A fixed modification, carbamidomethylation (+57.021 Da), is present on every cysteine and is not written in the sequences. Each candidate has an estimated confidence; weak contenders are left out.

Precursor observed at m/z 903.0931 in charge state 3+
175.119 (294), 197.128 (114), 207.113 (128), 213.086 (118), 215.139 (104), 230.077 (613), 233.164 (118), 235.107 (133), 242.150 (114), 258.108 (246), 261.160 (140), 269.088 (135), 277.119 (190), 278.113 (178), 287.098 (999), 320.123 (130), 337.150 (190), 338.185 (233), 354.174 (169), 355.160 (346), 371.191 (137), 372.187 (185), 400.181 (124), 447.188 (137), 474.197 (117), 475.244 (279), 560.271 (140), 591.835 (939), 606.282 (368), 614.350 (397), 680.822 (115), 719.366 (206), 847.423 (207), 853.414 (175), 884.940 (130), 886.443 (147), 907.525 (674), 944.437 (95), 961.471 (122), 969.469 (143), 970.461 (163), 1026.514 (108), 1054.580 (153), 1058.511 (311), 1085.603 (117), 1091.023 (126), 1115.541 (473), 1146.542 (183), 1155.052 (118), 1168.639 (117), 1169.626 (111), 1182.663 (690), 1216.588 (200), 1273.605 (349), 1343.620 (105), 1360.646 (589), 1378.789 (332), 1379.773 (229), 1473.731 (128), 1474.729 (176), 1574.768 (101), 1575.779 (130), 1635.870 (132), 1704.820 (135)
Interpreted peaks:
175.119  y1
338.185  y2
475.244  y3
606.282  y4
719.366  y5
847.423  y7
961.471  y8
1058.511  y9
1115.541  y10
1216.588  y11
1273.605  y12
1360.646  y13
680.822  y13^2
1473.731  y14
1574.768  y15
969.469  y18^2
230.077  b2
287.098  b3
400.181  b4
944.437  y8-NH3
1343.620  y13-NH3
269.088  b3-H2O
372.187  a4
197.128  int TI-H2O
207.113  int SF-CO
215.139  int TI
235.107  int SF
242.150  int LQ
258.108  int QE
277.119  int FE
371.191  int LQE
1474.729  y14+i
1575.779  y15+i
Rank 1: DNGLQEISFETISGTGPNGAIMHYR (99%)
Modifications: none; Molecular formula: C116H179N33O40S; Precursor mass error: -4.9 ppm; Matched intensity: 53%; Bond coverage: 18 of 24; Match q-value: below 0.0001; Protein's organism: Ruegeria pomeroyi; Measured neutral mass: 2706.257 Da; Order not fixed by the main ion series: D1-N2, Q5-I7, S8-E10, G19-A20

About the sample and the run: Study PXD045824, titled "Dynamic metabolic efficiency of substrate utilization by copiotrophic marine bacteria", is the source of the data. The study covers Alteromonas macleodii and Ruegeria pomeroyi DSS-3. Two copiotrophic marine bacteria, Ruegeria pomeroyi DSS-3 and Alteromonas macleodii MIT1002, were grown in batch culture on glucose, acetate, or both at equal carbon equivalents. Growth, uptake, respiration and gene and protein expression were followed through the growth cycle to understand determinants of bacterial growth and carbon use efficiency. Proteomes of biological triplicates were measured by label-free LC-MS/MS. Sample details: strain: DSS-3; material: cells; medium: acetate. The protease used was trypsin. Spectrometer: Orbitrap Fusion.